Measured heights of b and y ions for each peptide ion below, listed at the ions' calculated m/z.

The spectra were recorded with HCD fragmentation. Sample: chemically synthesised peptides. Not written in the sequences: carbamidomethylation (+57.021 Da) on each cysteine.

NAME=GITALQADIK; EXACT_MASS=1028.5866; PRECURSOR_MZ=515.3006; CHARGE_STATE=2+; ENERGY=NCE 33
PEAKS
147.113  33 [y1]
171.113  59 [b2]
260.197  53 [y2]
272.160  15 [b3]
343.198  10 [b4]
344.205  6 [y6^2]
375.224  18 [y3]
446.261  34 [y4]
456.282  1 [b5]
574.320  43 [y5]
584.340  2 [b6]
687.404  91 [y6]
758.441  60 [y7]
859.488  100 [y8]
END

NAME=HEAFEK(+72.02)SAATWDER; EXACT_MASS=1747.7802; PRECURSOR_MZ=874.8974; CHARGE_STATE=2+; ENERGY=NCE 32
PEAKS
175.119  41 [y1]
267.109  100 [b2]
304.162  80 [y2]
338.146  23 [b3]
419.188  8 [y3]
468.215  1 [y8^2]
485.214  20 [b4]
522.243  2 [b9^2]
605.268  6 [y4]
614.257  10 [b5]
706.315  20 [y5]
706.328  20 [y11^2]
723.320  3 [b12^2]
741.847  1 [y12^2]
777.353  2 [y6]
814.373  10 [b6]
848.390  22 [y7]
901.405  5 [b7]
935.422  18 [y8]
1043.479  6 [b9]
1135.538  17 [y9]
1144.527  3 [b10]
1264.580  10 [y10]
1411.649  3 [y11]
1482.686  13 [y12]
1611.729  3 [y13]
END

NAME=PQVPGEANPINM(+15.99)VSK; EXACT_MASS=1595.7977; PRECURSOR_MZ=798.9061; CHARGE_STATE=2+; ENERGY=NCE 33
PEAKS
147.113  2 [y1]
226.119  100 [b2]
234.145  4 [y2]
325.187  32 [b3]
333.213  1 [y3]
422.240  1 [b4]
479.261  1 [b5]
480.249  1 [y4]
594.292  4 [y5]
608.304  2 [b6]
636.816  5 [y12^2]
679.341  3 [b7]
686.350  3 [y13^2]
707.376  1 [y6]
793.384  4 [b8]
804.428  12 [y7]
918.471  3 [y8]
989.508  3 [y9]
1003.521  1 [b10]
1118.551  1 [y10]
1175.573  3 [y11]
1272.625  32 [y12]
1371.694  3 [y13]
END

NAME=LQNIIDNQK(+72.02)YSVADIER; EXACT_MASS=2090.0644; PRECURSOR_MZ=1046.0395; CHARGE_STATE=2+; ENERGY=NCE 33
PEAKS
175.119  59 [y1]
242.150  80 [b2]
304.162  14 [y2]
356.193  100 [b3]
417.246  46 [y3]
469.277  27 [b4]
532.273  15 [y4]
603.310  30 [y5]
702.378  14 [y6]
789.410  41 [y7]
952.473  48 [y8]
1152.589  43 [y9]
1280.648  28 [y10]
1394.691  44 [y11]
1509.718  68 [y12]
1622.802  56 [y13]
1849.929  13 [y15]
END

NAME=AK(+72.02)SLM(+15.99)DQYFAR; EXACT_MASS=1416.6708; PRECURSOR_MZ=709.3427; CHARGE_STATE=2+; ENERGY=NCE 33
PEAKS
175.119  21 [y1]
246.156  17 [y2]
272.160  67 [b2]
359.193  35 [b3]
393.224  23 [y3]
472.277  2 [b4]
473.708  3 [y7^2]
530.250  2 [y8^2]
556.288  24 [y4]
673.824  3 [y10^2]
684.346  50 [y5]
734.339  1 [b6]
799.373  45 [y6]
946.409  38 [y7]
1025.461  1 [b8]
1059.493  24 [y8]
1146.525  100 [y9]
END

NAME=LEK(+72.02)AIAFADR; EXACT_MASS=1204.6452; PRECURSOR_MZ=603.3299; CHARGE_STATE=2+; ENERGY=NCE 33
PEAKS
175.119  32 [y1]
243.134  16 [b2]
290.146  3 [y2]
290.148  3 [y5^2]
361.183  11 [y3]
443.250  32 [b3]
482.267  6 [y8^2]
508.251  27 [y4]
514.287  10 [b4]
579.289  73 [y5]
627.371  1 [b5]
692.373  70 [y6]
763.410  100 [y7]
963.526  65 [y8]
1092.568  11 [y9]
END

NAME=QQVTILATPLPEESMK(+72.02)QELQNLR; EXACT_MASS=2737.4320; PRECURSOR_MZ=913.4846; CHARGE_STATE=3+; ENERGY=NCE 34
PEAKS
175.119  93 [y1]
257.124  24 [b2]
288.203  44 [y2]
356.193  23 [b3]
402.246  49 [y3]
457.241  14 [b4]
530.305  59 [y4]
570.325  24 [b5]
643.389  57 [y5]
683.409  14 [b6]
724.364  13 [y11^2]
754.446  18 [b7]
772.431  60 [y6]
837.412  34 [y13^2]
855.493  12 [b8]
900.490  100 [y7]
1048.533  47 [b18^2]
1100.606  85 [y8]
1231.646  27 [y9]
1318.678  64 [y10]
1447.721  26 [y11]
1507.800  32 [b14]
1576.764  16 [y12]
1673.816  80 [y13]
END

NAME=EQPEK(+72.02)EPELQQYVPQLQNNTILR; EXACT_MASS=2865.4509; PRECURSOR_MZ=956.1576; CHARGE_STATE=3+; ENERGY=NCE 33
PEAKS
175.119  4 [y1]
258.108  6 [b2]
288.203  5 [y2]
355.161  1 [b3]
401.287  1 [y3]
484.204  1 [b4]
502.335  2 [y4]
520.233  1 [b8^2]
576.775  3 [b9^2]
598.841  16 [y10^2]
616.378  2 [y5]
648.375  1 [y11^2]
684.320  5 [b5]
730.421  6 [y6]
813.362  13 [b6]
858.479  9 [y7]
971.563  12 [y8]
1039.458  5 [b8]
1099.622  3 [y9]
1152.542  6 [b9]
1196.675  100 [y10]
1280.600  3 [b10]
1295.743  10 [y11]
1408.659  2 [b11]
1458.806  4 [y12]
1571.722  1 [b12]
1586.865  2 [y13]
END

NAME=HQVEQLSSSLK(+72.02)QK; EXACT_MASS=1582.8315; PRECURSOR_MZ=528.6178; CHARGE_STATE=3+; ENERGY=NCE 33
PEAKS
138.089  1 [y2^2]
147.113  14 [y1]
247.622  6 [b4^2]
266.125  29 [b2]
275.171  12 [y2]
294.689  3 [y4^2]
311.651  10 [b5^2]
365.193  30 [b3]
368.193  3 [b6^2]
381.721  2 [y6^2]
411.709  7 [b7^2]
475.287  35 [y3]
494.236  51 [b4]
588.372  17 [y4]
610.330  6 [y10^2]
622.294  100 [b5]
675.404  28 [y5]
735.378  18 [b6]
762.436  52 [y6]
849.468  59 [y7]
962.552  8 [y8]
END

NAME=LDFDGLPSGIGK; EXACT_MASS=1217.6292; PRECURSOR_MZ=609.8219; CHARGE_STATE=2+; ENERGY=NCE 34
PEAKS
147.113  3 [y1]
204.134  12 [y2]
229.118  25 [b2]
317.218  5 [y3]
374.240  11 [y4]
376.187  2 [b3]
461.272  6 [y5]
491.214  2 [b4]
548.235  4 [b5]
558.325  100 [y6]
661.319  1 [b6]
671.409  6 [y7]
728.430  29 [y8]
843.457  25 [y9]
902.425  1 [b9]
990.525  20 [y10]
1105.552  15 [y11]
END

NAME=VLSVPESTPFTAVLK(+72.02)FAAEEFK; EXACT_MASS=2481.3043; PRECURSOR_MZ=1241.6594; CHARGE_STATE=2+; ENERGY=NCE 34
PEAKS
147.113  18 [y1]
213.160  100 [b2]
294.181  20 [y2]
300.192  83 [b3]
552.266  15 [y4]
623.304  11 [y5]
694.341  15 [y6]
841.409  26 [y7]
1041.525  22 [y8]
1042.533  37 [y18^2]
1154.609  23 [y9]
END

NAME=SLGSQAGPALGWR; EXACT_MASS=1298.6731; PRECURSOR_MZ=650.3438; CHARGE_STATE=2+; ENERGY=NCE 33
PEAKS
175.119  33 [y1]
201.123  26 [b2]
258.145  13 [b3]
345.177  6 [b4]
350.200  3 [y6^2]
361.198  3 [y2]
418.220  19 [y3]
473.235  2 [b5]
531.304  10 [y4]
544.273  2 [b6]
602.341  3 [y5]
699.394  45 [y6]
756.415  100 [y7]
827.452  81 [y8]
939.489  4 [b11]
955.511  26 [y9]
1042.543  12 [y10]
1099.564  55 [y11]
END